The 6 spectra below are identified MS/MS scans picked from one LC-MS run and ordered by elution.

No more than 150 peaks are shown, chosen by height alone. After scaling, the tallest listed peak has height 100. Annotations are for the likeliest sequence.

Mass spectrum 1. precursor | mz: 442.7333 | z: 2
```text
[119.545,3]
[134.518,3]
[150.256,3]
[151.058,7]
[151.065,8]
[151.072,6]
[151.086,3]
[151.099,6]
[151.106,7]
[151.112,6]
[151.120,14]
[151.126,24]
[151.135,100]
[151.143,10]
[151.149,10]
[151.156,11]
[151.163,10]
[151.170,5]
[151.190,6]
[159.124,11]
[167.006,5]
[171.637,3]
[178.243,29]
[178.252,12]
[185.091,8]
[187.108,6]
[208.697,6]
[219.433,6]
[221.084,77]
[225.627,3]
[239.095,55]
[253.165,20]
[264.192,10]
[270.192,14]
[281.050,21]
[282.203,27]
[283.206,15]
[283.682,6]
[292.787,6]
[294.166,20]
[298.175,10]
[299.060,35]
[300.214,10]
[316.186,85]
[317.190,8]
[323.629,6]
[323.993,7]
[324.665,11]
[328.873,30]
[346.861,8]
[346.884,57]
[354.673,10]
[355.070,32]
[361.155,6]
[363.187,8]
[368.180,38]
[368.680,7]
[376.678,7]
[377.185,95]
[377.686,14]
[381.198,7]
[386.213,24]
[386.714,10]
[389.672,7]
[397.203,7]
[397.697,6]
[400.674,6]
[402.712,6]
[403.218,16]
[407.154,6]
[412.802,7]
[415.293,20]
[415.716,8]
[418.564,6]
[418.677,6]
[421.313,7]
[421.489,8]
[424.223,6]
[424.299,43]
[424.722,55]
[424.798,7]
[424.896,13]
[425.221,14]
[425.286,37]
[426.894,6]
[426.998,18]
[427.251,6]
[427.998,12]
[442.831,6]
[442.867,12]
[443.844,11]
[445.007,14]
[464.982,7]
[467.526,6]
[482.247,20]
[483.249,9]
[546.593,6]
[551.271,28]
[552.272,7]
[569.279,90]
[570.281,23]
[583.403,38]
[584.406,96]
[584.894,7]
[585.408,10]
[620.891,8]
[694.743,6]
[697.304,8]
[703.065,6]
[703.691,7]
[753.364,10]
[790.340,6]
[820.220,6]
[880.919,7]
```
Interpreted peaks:
294.17 b2+
298.18 y3-H2O+
316.19 y3+
317.19 y3+ isotope
324.67 b6-H2O++
363.19 b3-H2O+
368.18 b7-H2O++
368.68 b7-H2O++ isotope
377.19 b7++
377.69 b7++ isotope
381.20 b3+
403.22 y4+
482.25 b4+
483.25 b4+ isotope
551.27 b5-H2O+
552.27 b5-H2O+ isotope
569.28 b5+
570.28 b5+ isotope
753.36 b7+
Potential peptides: {"RHSTSPSL": "99%"}

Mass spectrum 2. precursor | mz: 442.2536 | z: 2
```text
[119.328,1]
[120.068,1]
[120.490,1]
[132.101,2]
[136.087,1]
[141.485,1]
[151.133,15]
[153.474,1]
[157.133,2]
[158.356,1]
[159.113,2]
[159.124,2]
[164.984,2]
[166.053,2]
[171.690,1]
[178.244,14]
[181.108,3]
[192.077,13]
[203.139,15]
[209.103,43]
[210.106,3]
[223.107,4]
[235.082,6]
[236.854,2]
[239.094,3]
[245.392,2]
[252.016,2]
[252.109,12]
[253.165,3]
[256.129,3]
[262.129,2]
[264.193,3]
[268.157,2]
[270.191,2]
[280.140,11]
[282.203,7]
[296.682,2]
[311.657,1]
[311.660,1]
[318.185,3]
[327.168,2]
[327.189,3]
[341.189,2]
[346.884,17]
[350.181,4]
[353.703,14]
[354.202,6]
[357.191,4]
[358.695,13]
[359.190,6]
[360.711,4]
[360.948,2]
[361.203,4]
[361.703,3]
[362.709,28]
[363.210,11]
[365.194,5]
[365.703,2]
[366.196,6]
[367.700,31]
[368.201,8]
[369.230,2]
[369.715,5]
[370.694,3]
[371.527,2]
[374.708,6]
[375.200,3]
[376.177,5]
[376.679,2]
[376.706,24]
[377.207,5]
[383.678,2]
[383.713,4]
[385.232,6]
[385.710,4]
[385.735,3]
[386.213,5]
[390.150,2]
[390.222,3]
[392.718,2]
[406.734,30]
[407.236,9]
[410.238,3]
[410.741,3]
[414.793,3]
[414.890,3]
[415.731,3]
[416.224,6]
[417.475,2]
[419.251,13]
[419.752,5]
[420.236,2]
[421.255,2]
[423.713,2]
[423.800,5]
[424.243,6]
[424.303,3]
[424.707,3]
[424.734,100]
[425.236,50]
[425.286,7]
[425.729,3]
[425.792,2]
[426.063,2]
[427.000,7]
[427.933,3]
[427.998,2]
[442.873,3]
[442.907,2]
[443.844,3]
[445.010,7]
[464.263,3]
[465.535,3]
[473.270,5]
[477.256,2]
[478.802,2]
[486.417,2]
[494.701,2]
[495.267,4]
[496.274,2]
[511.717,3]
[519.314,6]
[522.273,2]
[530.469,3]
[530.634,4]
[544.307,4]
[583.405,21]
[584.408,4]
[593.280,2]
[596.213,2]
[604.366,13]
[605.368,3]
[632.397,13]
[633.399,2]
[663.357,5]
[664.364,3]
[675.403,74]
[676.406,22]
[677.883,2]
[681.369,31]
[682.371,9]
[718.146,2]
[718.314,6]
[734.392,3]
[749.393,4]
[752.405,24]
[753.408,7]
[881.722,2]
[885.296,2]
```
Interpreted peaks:
132.10 y1+
181.11 a2+
203.14 y2+
209.10 b2+
210.11 b2+ isotope
262.13 b3-H2O+
280.14 b3+
341.19 b7++
367.70 b8-H2O++
368.20 b8-H2O++ isotope
376.71 b8++
377.21 b8++ isotope
390.22 b4-H2O+
406.73 y8++
407.24 y8++ isotope
477.26 b5-H2O+
495.27 b5+
496.27 b5+ isotope
604.37 y6+
605.37 y6+ isotope
663.36 b7-H2O+
664.36 b7-H2O+ isotope
675.40 y7+
676.41 y7+ isotope
681.37 b7+
682.37 b7+ isotope
734.39 b8-H2O+
752.41 b8+
753.41 b8+ isotope
Potential peptides: {"AHAKSSVAL": "99%"}

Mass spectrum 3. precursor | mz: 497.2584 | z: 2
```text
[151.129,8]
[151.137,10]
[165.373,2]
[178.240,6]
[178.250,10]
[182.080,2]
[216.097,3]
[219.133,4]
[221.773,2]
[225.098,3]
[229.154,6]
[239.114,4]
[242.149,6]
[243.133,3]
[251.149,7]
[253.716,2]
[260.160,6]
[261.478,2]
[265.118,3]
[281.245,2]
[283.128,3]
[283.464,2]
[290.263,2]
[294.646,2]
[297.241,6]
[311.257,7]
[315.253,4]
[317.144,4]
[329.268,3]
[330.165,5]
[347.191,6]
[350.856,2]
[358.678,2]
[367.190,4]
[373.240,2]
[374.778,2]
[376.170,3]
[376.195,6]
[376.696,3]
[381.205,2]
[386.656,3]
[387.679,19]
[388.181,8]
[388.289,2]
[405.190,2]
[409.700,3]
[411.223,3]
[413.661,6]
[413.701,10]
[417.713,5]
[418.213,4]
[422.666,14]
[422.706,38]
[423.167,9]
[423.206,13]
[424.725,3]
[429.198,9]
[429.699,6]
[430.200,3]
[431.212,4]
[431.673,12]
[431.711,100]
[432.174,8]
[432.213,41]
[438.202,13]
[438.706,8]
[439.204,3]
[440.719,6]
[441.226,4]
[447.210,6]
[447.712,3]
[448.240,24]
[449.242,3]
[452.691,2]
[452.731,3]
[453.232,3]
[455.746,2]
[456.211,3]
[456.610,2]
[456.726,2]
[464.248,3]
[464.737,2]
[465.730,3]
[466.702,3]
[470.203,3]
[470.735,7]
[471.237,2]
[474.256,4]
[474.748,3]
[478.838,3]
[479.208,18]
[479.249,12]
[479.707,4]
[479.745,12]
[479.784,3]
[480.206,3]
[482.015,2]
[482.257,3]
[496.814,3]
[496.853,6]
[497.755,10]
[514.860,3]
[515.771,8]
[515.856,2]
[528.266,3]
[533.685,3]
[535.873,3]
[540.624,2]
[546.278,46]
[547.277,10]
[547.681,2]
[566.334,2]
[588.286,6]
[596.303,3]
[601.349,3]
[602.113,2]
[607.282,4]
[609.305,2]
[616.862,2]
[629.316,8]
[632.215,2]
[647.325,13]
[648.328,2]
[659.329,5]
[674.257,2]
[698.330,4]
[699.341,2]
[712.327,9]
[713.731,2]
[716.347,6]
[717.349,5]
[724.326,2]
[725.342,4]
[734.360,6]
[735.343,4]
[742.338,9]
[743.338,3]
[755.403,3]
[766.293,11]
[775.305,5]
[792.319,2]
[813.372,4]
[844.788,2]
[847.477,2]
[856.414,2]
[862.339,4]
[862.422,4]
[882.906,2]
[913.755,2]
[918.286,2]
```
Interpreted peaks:
216.10 internal-SQ
239.11 b2+
242.15 y2-H2O+
243.13 y2-NH3+
260.16 y2+
317.14 internal-TSQ
330.17 y3-NH3+
347.19 y3+
358.68 b7-H2O++
376.17 b3+
422.71 b8-H2O++
423.21 b8-H2O++ isotope
429.20 b4-H2O+
430.20 b4-H2O+ isotope
431.21 y4-NH3+
431.71 b8++
432.21 b8++ isotope
447.21 b4+
448.24 y4+
449.24 y4+ isotope
528.27 b5-H2O+
546.28 b5+
547.28 b5+ isotope
629.32 b6-H2O+
647.33 b6+
648.33 b6+ isotope
716.35 b7-H2O+
717.35 b7-H2O+ isotope
734.36 b7+
755.40 y7+
862.42 b8+
Potential peptides: {"THHAVTSQL": "99%"}

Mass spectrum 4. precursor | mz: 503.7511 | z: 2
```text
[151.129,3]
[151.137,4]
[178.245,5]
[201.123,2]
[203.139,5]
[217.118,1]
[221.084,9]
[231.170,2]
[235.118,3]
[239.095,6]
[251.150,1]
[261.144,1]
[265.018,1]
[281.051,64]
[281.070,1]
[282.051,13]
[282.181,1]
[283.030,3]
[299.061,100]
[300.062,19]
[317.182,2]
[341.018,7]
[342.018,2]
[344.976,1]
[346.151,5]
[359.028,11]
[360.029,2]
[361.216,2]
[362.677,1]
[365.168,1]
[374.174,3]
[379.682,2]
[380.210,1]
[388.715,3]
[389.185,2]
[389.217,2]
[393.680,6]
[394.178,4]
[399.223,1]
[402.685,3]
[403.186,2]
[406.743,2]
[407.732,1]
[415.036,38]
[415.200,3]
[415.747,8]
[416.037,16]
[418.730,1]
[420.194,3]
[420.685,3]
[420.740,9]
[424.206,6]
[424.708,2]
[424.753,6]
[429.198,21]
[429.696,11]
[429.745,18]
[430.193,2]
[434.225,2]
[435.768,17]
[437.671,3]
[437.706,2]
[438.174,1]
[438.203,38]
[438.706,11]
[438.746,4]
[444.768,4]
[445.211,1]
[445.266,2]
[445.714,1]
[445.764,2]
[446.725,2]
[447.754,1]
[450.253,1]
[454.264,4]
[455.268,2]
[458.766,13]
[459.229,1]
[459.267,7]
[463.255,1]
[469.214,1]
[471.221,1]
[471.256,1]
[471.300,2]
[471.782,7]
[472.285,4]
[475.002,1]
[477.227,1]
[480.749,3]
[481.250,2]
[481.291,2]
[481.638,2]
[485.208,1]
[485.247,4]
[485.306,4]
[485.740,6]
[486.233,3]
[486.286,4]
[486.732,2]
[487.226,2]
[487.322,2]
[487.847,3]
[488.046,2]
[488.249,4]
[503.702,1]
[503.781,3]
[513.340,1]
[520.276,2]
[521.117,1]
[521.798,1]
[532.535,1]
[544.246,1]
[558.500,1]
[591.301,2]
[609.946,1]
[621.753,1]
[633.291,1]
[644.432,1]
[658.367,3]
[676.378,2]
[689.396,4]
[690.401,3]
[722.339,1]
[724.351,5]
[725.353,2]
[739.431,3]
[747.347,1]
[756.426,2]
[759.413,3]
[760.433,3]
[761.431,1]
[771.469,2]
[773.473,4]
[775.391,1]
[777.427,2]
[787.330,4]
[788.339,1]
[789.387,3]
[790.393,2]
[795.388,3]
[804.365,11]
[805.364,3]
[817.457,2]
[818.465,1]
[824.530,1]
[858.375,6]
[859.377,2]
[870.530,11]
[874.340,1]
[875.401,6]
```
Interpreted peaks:
203.14 y2+
393.68 b7-H2O++
394.18 b7-H2O++ isotope
402.69 b7++
403.19 b7++ isotope
429.20 b8-H2O++
429.70 b8-H2O++ isotope
430.19 b8-H2O++ 2nd isotope
438.20 b8++
438.71 b8++ isotope
459.23 a4+
463.26 y4+
469.21 b4-H2O+
487.23 b4+
520.28 y5+
544.25 b5+
722.34 y7+
787.33 b7-NH3+
788.34 b7-NH3+ isotope
804.37 b7+
805.36 b7+ isotope
858.38 b8-NH3+
859.38 b8-NH3+ isotope
875.40 b8+
Potential peptides: {"QRSDGPYAL": "90%"}
Likely co-fragmented peptide: HPEKLATVL/2 at m/z 504.30, with y2+ 231.17, b2+ 235.12, y6+ 644.43, b6+ 676.38, y7+ 773.47, b7+ 777.43, y8+ 870.53

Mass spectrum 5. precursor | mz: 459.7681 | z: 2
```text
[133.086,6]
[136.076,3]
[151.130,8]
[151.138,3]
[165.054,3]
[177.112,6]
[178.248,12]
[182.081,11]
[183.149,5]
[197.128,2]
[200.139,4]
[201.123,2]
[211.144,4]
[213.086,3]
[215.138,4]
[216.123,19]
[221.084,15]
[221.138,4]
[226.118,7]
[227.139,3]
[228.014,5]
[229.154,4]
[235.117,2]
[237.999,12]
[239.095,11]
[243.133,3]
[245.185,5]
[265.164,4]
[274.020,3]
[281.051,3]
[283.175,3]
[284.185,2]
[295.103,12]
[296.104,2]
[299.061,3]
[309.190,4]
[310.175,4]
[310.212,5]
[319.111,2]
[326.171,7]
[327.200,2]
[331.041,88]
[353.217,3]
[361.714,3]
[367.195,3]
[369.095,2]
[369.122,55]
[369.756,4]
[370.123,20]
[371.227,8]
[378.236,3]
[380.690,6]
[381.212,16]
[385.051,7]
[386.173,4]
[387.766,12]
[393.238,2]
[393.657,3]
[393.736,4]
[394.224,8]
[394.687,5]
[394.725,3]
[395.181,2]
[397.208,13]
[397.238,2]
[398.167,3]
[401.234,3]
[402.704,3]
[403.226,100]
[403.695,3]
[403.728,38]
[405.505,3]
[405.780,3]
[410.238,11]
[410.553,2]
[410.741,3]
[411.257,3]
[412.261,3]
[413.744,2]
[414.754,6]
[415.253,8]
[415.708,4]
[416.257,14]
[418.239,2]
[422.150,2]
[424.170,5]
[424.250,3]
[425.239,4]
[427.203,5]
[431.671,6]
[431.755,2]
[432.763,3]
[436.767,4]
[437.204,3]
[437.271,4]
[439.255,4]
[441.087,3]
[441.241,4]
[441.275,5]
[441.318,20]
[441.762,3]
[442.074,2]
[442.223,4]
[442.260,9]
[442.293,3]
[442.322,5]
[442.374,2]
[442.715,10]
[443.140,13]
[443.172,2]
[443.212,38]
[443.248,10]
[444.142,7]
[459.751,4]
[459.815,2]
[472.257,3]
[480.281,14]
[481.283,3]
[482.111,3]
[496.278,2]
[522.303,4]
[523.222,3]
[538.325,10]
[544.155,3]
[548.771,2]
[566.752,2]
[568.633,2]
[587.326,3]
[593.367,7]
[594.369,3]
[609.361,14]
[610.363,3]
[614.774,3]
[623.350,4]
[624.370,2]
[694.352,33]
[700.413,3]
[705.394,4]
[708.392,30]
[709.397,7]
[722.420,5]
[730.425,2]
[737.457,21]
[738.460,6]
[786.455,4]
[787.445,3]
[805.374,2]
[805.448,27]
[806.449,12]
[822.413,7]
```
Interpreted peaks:
136.08 imm Y
182.08 y1+
183.15 a2+
211.14 b2+
310.18 y2+
326.17 b3+
381.21 y3+
394.22 y7-H2O++
394.73 y7-H2O++ isotope
403.23 y7++
403.73 y7++ isotope
411.26 a4+
425.24 internal-PDLV
439.26 b4+
480.28 y4+
481.28 y4+ isotope
496.28 internal-PDLVA
538.33 b5+
593.37 y5+
594.37 y5+ isotope
609.36 b6+
610.36 b6+ isotope
624.37 internal-PDLVAK
708.39 y6+
709.40 y6+ isotope
737.46 b7+
738.46 b7+ isotope
805.45 y7+
806.45 y7+ isotope
Potential peptides: {"LPDLVAKY": "99%"}

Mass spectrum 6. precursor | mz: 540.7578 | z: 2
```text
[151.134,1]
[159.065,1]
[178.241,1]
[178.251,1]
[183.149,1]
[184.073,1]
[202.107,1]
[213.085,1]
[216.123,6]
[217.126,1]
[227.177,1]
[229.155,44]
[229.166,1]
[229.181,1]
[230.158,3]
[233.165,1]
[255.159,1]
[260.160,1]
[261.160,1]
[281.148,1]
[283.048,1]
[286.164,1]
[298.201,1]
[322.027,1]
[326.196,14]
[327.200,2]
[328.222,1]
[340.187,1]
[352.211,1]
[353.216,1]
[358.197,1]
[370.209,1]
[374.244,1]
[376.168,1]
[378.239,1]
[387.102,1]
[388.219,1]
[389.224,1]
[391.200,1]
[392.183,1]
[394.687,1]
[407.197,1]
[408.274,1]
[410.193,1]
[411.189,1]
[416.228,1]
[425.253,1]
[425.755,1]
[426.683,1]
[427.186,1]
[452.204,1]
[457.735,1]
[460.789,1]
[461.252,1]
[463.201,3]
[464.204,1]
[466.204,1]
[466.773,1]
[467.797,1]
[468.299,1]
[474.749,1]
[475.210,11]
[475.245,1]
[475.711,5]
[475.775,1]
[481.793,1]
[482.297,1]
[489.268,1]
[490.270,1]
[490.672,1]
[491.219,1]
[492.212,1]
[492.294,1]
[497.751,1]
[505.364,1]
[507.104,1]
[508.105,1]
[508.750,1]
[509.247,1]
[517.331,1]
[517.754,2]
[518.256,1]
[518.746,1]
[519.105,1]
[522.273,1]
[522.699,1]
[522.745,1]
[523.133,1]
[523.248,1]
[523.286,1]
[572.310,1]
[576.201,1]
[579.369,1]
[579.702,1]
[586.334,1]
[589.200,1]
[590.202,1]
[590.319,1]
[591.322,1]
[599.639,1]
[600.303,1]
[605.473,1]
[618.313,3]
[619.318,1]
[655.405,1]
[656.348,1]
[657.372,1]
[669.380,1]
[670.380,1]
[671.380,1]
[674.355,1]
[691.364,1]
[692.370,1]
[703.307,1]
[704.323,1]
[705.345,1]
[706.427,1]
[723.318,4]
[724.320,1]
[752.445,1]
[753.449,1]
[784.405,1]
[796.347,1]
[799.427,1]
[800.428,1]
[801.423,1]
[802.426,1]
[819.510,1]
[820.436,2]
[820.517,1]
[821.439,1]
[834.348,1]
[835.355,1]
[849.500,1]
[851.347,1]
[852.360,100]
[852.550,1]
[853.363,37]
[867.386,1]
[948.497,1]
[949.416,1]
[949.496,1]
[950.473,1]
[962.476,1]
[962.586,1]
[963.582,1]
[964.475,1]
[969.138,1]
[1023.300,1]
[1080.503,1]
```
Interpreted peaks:
229.16 y2+
230.16 y2+ isotope
340.19 y3-H2O+
358.20 y3+
376.17 b3+
463.20 b4+
464.20 b4+ isotope
600.30 y5-H2O+
618.31 y5+
619.32 y5+ isotope
705.35 y6+
723.32 b6+
724.32 b6+ isotope
834.35 b7-H2O+
835.36 b7-H2O+ isotope
852.36 b7+
853.36 b7+ isotope
949.42 b8+
1080.50 p+
Potential peptides: {"MPFSPYEPL": "90%"}

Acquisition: Derived from Homo sapiens. The sample: material: CD34-enriched hematopoietic progenitor cells from mobilized blood; clinical group: benign (no hematological malignancy); extract: HLA class I peptides (W6/32 immunoaffinity); method: nano-LC-MS/MS, Orbitrap Fusion Lumos, CID, positive. Protease digestion: not performed. Fragmented using CID.